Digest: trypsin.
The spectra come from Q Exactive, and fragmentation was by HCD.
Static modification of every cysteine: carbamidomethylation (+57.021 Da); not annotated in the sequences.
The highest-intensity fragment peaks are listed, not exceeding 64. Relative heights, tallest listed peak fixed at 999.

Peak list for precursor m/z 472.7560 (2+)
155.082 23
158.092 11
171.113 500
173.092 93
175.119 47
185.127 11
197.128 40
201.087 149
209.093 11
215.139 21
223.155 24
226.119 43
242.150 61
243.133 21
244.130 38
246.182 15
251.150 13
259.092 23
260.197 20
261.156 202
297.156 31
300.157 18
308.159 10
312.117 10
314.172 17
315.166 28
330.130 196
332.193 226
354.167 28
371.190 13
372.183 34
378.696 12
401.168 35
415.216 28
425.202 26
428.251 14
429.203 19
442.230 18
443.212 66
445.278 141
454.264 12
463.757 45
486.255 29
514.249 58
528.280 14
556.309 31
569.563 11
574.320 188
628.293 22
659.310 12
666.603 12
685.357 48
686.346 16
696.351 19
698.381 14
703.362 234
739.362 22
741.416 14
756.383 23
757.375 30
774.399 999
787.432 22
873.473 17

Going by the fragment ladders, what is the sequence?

The precursor m/z of 472.7560 at charge 2+ translates to a neutral mass of 943.497 Da.

Reading the y ions from the C-terminus, with water plus a proton (19.018) as the start:
y2 261.156: +242.138 = a gap that may be E + L/I, or K + N (this step gives no order)
y3 332.193: +71.037 = A
y4 445.278: +113.085 = L/I
y5 574.320: +129.042 = E
y6 703.362: +129.042 = E
y7 774.399: +71.037 = A
y8 873.473: +99.074 = V
How far from the last y ion to MH+? 71.03 = A

From the N-terminus, the b series, with one proton (1.007) as its origin:
b2 171.113: +170.106 = a gap that may be A + V, or G + L/I (this step gives no order)
b3 242.150: +71.037 = A
b4 371.190: +129.040 = E

Result: AVAEELA<gap 242.138>, incomplete where a mass is shown. Any L could be I.

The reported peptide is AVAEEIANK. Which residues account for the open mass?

NK weighs 242.138, for the gap of 242.138.
The whole peptide comes to 943.497 Da, against 943.497 measured.

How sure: 99%
Fragment ions: 171.113 -> b2+, 173.092 -> internal-AE-CO, 185.127 -> internal-IA, 201.087 -> internal-AE, 215.139 -> internal-EI-CO, 242.150 -> b3+, 243.133 -> internal-EI, 244.130 -> y2-NH3+, 259.092 -> internal-EE, 261.156 -> y2+, 300.157 -> internal-VAE, 312.117 -> internal-AEE-H2O, 314.172 -> internal-EIA, 315.166 -> y3-NH3+, 330.130 -> internal-AEE, 332.193 -> y3+, 371.190 -> b4+, 378.696 -> y7-H2O++, 428.251 -> y4-NH3+, 443.212 -> internal-AEEI, 445.278 -> y4+, 556.309 -> y5-H2O+, 574.320 -> y5+, 685.357 -> y6-H2O+, 703.362 -> y6+, 756.383 -> y7-H2O+, 757.375 -> y7-NH3+, 774.399 -> y7+, 873.473 -> y8+